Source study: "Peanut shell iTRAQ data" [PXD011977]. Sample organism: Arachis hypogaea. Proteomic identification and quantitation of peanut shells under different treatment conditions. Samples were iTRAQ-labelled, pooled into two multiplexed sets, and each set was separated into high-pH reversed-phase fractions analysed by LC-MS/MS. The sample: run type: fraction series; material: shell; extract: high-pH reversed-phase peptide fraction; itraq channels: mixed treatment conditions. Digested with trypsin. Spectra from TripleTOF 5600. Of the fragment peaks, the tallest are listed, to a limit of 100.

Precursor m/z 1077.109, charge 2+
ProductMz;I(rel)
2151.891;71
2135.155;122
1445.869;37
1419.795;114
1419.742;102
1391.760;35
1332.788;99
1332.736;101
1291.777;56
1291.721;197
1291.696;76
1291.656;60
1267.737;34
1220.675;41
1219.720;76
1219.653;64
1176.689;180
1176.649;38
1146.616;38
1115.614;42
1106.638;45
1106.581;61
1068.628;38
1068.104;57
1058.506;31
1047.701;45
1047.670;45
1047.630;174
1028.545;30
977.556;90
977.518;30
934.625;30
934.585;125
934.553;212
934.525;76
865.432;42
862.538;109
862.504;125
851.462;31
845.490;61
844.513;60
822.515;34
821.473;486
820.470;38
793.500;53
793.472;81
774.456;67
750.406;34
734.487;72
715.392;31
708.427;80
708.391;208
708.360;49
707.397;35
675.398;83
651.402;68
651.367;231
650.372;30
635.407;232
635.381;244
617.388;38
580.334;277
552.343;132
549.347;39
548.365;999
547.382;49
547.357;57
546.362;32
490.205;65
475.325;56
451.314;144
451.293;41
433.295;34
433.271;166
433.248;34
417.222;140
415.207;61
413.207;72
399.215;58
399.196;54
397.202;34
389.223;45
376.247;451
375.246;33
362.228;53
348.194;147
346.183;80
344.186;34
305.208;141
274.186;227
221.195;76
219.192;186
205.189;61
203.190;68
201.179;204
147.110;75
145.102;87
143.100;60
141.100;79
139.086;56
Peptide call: [iTRAQ8plex]-AGFAGILLEDQVSPK[iTRAQ8plex]
Reliability: 99%
Not ruled out: none
Modified residues: an iTRAQ 8-plex tag on the N-terminus and an iTRAQ 8-plex tag on K15
Elemental formula: C84[13C]14H161N23[15N]2O28
Theoretical neutral mass: 2152.2353 Da
Explained intensity: 47%
Backbone bonds with an ion: 14 of 14
Protein's organism: Arachis hypogaea
Measured neutral mass: 2152.203 Da
Residues the ladder does not order: none
What each peak is: b1 (376.247), b2 (433.271), y1 (451.314), y2 (548.365), a3 (552.343), b3 (580.334), y3-H2O (617.388), y3 (635.407), b4 (651.367), b5 (708.391), b6 (821.473), y5-H2O (844.513), y5-NH3 (845.490), y5 (862.538), b7 (934.553), y6 (977.556), b8 (1047.670), precursor-H2O 2+ (1068.104), precursor-NH3 2+ (1068.628), y7 (1106.581), b9 (1176.689), b10 (1291.721), y9 (1332.788), b11 (1419.795), y10 (1445.869)